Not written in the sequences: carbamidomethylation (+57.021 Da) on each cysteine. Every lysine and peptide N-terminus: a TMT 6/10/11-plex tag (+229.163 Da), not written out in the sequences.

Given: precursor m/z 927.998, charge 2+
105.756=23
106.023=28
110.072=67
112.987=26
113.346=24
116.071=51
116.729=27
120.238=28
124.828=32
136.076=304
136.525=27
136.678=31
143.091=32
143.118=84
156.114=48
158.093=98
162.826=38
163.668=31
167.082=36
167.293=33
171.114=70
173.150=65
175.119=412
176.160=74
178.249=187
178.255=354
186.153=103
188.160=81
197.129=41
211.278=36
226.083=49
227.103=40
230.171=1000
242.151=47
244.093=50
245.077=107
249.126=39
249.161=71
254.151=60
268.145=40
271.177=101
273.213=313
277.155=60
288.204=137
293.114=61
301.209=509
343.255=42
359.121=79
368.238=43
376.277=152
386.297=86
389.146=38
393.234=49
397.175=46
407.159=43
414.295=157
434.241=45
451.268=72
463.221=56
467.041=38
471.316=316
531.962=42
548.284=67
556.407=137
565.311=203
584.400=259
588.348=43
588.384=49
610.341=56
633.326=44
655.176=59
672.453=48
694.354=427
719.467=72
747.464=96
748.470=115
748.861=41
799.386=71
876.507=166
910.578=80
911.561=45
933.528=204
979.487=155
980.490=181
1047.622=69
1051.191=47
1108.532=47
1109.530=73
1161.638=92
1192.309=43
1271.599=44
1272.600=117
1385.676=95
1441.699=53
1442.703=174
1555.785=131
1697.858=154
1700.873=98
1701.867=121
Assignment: AIGLYEGIDENYLR [confident, 99%]
Modifications: only the fixed ones
Chemical formula: C81[13C]4H132N19[15N]O26
Calculated mass: 1853.9726 Da
Bonds covered: 12 of 13
Protein's organism: Desulfitobacterium hafniense
Neutral mass: 1853.981 Da
Termini: one end was not made by the enzyme
Peaks accounted for:
imm. Y 136.076
int. IG-CO 143.118
y1-NH3 158.093
int. IG 171.114
y1 175.119
int. EN-H2O 226.083
intact tag 230.171
int. EN 244.093
int. DE 245.077
int. LY-CO 249.161
y2-NH3 271.177
a1 273.213
int. LY 277.155
y2 288.204
int. YE 293.114
b1 301.209
int. DEN 359.121
a2 386.297
int. ENY-H2O 389.146
int. ENY 407.159
b2 414.295
y3-NH3 434.241
y3 451.268
int. GLYE 463.221
b3 471.316
y4-NH3 548.284
a4 556.407
y4 565.311
b4 584.400
y5 694.354
a5 719.467
b5 747.464
b6 876.507
b7 933.528
y8 979.487
y8 isotope 980.490
y9 1108.532
b9 1161.638
y10 1271.599
y12 1441.699

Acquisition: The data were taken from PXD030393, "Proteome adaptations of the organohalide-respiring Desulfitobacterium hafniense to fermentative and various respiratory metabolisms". The sample is from Desulfitobacterium hafniense DCB-2. Proteins were proteolysed with trypsin. The measurements used Orbitrap Fusion Lumos as the mass spectrometer and HCD for fragmentation.